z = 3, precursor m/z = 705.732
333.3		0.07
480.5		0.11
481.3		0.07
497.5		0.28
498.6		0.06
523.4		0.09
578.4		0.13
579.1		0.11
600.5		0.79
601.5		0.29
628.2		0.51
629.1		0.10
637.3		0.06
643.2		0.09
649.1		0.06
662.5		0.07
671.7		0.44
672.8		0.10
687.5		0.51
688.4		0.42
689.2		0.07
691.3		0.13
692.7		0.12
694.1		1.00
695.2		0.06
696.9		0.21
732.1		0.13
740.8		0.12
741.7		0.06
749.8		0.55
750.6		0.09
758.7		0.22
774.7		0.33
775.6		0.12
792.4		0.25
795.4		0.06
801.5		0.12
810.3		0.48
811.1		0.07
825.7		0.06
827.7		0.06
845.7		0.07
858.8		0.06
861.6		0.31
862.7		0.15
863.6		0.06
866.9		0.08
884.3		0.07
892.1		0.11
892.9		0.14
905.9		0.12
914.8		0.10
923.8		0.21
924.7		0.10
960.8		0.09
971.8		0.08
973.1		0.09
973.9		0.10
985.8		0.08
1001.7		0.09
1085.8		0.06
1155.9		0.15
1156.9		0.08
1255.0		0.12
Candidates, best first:
1) GLVNLPYTLLAVSSSPGITGR (very high)
Molecular formula: C95H159N25O29 | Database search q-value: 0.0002 | Observed mass: 2114.174 Da | Residues whose order the peaks leave open: G1-L2, P6-T8, L10-A11, P16-I18, T19-R21
Identified fragments: 333.3 [y3], 480.5 [b5-NH3], 497.5 [b5], 498.6 [b5 iso1], 578.4 [b11^2+], 600.5 [y6], 601.5 [y6 iso1], 628.2 [b12^2+], 662.5 [b13-H2O^2+], 671.7 [b13^2+], 687.5 [y7], 749.8 [b15-H2O^2+], 758.7 [b15^2+], 774.7 [y8], 775.6 [y8 iso1], 810.3 [y16^2+], 858.8 [b8], 861.6 [y9], 862.7 [y9 iso1], 866.9 [y17^2+], 892.1 [b18^2+], 914.8 [y18-H2O^2+], 923.8 [y18^2+], 960.8 [y10], 971.8 [b9], 973.1 [y19^2+], 1155.9 [b11], 1156.9 [b11 iso1], 1255.0 [b12]

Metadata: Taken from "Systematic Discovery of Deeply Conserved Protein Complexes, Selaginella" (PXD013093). Species of origin: Selaginella moellendorffii. Recorded for this sample: run type: fraction series; material: green tissue; extract: native protein extract, size exclusion chromatography; fraction: SEC fraction 06. Protease used: trypsin. The instrument in this experiment was Orbitrap Fusion Lumos. Fragment masses are of low resolution, good to about 0.5 m/z.